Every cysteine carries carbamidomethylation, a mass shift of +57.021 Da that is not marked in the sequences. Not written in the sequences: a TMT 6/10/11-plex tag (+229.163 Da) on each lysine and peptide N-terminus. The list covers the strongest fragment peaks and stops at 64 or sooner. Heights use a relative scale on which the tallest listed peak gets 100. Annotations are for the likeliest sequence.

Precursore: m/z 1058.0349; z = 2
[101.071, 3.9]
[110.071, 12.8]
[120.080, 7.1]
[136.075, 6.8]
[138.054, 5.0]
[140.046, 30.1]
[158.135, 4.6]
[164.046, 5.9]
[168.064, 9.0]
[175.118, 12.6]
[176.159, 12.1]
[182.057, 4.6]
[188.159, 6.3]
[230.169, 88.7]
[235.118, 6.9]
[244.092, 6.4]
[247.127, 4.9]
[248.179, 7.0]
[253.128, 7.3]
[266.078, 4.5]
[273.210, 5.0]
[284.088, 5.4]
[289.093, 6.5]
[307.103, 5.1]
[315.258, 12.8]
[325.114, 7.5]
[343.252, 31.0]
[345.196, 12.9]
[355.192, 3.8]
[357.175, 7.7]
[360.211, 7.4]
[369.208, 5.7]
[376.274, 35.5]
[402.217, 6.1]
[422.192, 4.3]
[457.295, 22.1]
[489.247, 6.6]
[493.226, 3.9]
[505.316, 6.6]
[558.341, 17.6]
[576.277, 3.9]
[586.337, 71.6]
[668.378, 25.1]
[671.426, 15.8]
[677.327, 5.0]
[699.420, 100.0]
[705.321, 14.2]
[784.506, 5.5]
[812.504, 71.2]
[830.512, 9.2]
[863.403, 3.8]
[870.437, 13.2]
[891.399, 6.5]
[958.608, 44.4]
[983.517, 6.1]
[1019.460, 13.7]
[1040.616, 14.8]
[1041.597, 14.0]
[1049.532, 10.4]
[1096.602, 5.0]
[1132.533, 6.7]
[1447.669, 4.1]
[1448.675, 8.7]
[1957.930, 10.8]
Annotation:
ion	m/z
y1 +K	376.27
y2 +E	505.32
y3 +Y	668.38
y5 +SD	870.44
y6 +L	983.52
y7 +L	1096.60
b1 +D	345.20
b2 +G	402.22
b3 +S	489.25
b4 +S	576.28
b5 +E	705.32
b6 +W	891.40
b7 +Q	1019.46
b8 +L	1132.53
b11 +LSD	1447.67
a5	677.33
a6	863.40
Imm-Q	101.07
Imm-Y	136.08
intact tag	230.17
Possible peptides:
1. DGSSEWQLLSDYEK (0.99)
PTMs: only the fixed ones | Chemical formula: C88[13C]8H145N19[15N]2O32 | Calculated monoisotopic mass: 2114.0574 Da | Precursor mass error: -1.0 ppm | Intensity explained: 29% | Protein: Uncharacterized protein (NEMVEDRAFT_v1g243450, A7S7W7) | Organism: Nematostella vectensis | Neutral mass: 2114.055 Da | Cleavage: one end was not made by the enzyme

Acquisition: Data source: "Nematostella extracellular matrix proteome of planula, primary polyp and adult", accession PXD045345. Sample: Nematostella vectensis. Experimental condition: material: decellularized mesoglea (extracellular matrix). Proteins were cut into peptides with trypsin. The mass spectrometer was Q Exactive.